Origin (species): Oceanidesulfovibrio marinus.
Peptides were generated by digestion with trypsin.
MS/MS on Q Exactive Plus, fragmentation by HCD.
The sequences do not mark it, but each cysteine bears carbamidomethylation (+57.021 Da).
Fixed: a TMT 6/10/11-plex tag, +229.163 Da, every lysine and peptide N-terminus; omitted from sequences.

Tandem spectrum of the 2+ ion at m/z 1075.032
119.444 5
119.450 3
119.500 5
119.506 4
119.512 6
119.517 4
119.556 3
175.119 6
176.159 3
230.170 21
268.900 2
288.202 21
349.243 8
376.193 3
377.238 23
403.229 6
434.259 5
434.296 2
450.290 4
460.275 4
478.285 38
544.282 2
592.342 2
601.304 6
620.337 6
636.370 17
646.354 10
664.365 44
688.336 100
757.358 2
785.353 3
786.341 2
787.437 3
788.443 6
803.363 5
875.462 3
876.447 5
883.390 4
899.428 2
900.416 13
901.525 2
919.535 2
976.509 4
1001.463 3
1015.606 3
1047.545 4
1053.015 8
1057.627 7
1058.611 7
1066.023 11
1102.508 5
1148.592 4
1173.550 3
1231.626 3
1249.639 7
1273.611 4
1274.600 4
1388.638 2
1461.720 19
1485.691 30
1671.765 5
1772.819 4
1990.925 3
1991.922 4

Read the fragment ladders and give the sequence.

In neutral form, the 2+ precursor at m/z 1075.032 has a mass of 2148.049 Da.

y series, reading in from the C-terminus, initial value water plus a proton (19.018):
y1 175.119: +156.101 = R
y? 376.193: +201.074 = a gap that may be N + S (this step gives no order)
y? 544.282: +168.089 = a gap that may be A + P (this step gives no order)
y? 601.304: +57.022 = G
y? 688.336: +87.032 = S
y? 803.363: +115.027 = tentatively D
y? 900.416: +97.053 = P
y? 1001.463: +101.047 = T
y? 1102.508: +101.045 = T
y? 1173.550: +71.042 = A
y? 1274.600: +101.050 = T
y? 1388.638: +114.038 = N
y? 1485.691: +97.053 = P
y? 1671.765: +186.074 = W
y? 1772.819: +101.054 = T
MH+ minus the last y ion: 376.24 = F with the terminal +229.16

Stepping through the b ions from the N-terminus, beginning from a proton (1.007):
b1 377.238: +376.231 = F with the terminal +229.16
b2 478.285: +101.047 = T
b3 664.365: +186.080 = W
b5 875.462: +211.097 = a gap that may be N + P (this step gives no order)
b6 976.509: +101.047 = T
b7 1047.545: +71.036 = A
b8 1148.592: +101.047 = T
b9 1249.639: +101.047 = T
b11 1461.720: +212.081 = a gap that may be D + P (this step gives no order)

So far the sequence reads FTWPNTATTP[115.027 Da]SG[168.089 Da][201.074 Da]R, with masses in place of the unread parts.

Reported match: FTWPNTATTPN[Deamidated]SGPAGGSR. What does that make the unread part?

115.027 Da is N[Deamidated], whose residues add up to 115.027.
168.089 Da is PA, whose residues add up to 168.090.
201.074 Da is GGS, whose residues add up to 201.075.
Its calculated mass is 2148.044 Da, and the precursor gives 2148.049.

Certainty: 0.99
Peak annotations:
y1	175.119
intact tag	230.170
a1	349.243
y4	376.193
b1	377.238
a2	450.290
b2-18	460.275
b2	478.285
y6	544.282
y7	601.304
a3	636.370
b3-18	646.354
b3	664.365
y8	688.336
y9-18	785.353
y9-17	786.341
y9	803.363
b5	875.462
y10-17	883.390
y10	900.416
b6	976.509
y11	1001.463
b7	1047.545
prec-18(2+)	1066.023
y12	1102.508
b8	1148.592
y13	1173.550
b9-18	1231.626
b9	1249.639
y14	1274.600
y15	1388.638
b11	1461.720
y16	1485.691
y17	1671.765
y18	1772.819